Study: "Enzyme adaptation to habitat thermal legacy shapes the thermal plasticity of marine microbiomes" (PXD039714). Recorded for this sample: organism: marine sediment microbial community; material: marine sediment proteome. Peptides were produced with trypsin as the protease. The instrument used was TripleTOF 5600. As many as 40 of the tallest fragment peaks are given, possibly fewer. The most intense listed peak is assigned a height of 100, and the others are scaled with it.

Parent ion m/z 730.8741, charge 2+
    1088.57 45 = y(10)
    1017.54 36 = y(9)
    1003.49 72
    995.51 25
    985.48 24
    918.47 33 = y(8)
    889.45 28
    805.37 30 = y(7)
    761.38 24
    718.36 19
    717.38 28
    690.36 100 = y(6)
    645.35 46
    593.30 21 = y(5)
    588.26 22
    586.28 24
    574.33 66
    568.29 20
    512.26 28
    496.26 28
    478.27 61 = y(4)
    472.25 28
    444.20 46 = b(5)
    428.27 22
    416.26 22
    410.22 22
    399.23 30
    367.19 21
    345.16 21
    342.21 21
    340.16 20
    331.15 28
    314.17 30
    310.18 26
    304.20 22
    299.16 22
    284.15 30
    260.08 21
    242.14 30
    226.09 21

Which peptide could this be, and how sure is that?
{"SGDIAVIDPDGFVR": "near certain, 99%"}